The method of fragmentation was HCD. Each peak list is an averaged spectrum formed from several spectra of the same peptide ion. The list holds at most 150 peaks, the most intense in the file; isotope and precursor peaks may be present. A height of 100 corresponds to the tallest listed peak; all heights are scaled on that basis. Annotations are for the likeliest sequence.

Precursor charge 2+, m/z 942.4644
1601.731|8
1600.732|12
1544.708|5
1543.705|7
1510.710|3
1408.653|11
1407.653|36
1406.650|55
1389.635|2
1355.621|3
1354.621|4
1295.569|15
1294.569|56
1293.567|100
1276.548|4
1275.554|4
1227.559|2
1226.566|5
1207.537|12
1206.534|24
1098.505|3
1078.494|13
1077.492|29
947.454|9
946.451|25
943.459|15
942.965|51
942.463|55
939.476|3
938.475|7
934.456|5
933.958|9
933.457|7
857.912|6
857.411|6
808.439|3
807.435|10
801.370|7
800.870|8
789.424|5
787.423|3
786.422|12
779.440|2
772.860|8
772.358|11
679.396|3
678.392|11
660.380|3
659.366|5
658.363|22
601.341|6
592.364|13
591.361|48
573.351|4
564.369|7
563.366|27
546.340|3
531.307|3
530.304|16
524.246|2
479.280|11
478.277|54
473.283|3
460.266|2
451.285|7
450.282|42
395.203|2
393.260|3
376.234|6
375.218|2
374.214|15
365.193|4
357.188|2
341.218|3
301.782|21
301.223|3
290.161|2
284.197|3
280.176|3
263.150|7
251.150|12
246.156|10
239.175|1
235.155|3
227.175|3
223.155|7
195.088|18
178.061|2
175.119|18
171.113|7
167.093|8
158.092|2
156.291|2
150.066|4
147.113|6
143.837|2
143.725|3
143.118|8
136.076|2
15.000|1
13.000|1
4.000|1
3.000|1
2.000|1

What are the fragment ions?
175.119 y1 +R, 246.156 y2 +A, 374.214 y3 +Q, 473.283 y4 +V, 530.304 y5 +G, 601.341 y6 +A, 658.363 y7 +G, 786.422 y8 +Q, 946.451 y9 +C[Carbamidomethyl], 1077.492 y10 +M, 1206.534 y11 +E, 1293.567 y12 +S, 1406.650 y13 +L, 1543.705 y14 +H, 772.358 y14++, 1600.732 y15 +G, 800.870 y15++, 857.411 y16++ +L, 171.113 b2 +GL, 284.197 b3 +L, 341.218 b4 +G, 478.277 b5 +H, 591.361 b6 +L, 678.392 b7 +S, 807.435 b8 +E, 938.475 b9 +M, 1098.505 b10 +C[Carbamidomethyl], 1226.566 b11 +Q, 1354.621 b13 +GA, 1510.710 b15 +GV, 158.092 y1-NH3, 357.188 y3-NH3, 1275.554 y12-H2O, 1276.548 y12-NH3, 1389.635 y13-NH3, 460.266 b5-H2O, 573.351 b6-H2O, 660.380 b7-H2O, 789.424 b8-H2O, 143.118 a2, 450.282 a5, 563.366 a6, 779.440 a8, 933.457 prec-H2O++, 933.958 prec-NH3++, 942.463 prec++, 167.093 internal GH-CO, 195.088 internal GH, 223.155 internal HL-CO, 227.175 internal LL, 251.150 internal HL, 395.203 internal GHLS, 375.218 y3 13C, 451.285 a5 13C, 479.280 b5 13C, 531.307 y5 13C, 564.369 a6 13C, 592.364 b6 13C, 659.366 y7 13C, 679.396 b7 13C, 772.860 y14++ 13C, 787.423 y8 13C, 801.370 y15++ 13C, 808.439 b8 13C, 857.912 y16++ 13C, 934.456 prec-NH3++ 13C, 939.476 b9 13C, 942.965 prec++ 13C, 943.459 prec++ 13C2, 947.454 y9 13C, 1078.494 y10 13C, 1207.537 y11 13C, 1227.559 b11 13C, 1294.569 y12 13C, 1295.569 y12 13C2, 1355.621 b13 13C, 1407.653 y13 13C, 1408.653 y13 13C2, 1544.708 y14 13C, 1601.731 y15 13C

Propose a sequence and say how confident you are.
GLLGHLSEMC[Carbamidomethyl]QGAGVQAR
Confidence in the match: 99%

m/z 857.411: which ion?
For m/z 857.411, the assignment is y16++: the last 16 residues (LGHLSEMCQGAGVQAR), charge 2+.

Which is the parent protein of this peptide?
Selenide, water dikinase (selD, P16456), residues 232 to 249.

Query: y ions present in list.
y1, y2, y3, y4, y5, y6, y7, y8, y9, y10, y11, y12, y13, y14, y15 and y16.

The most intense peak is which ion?
You are looking at y12 at m/z 1293.567, which corresponds to the last 12 residues (SEMCQGAGVQAR), charge 1+.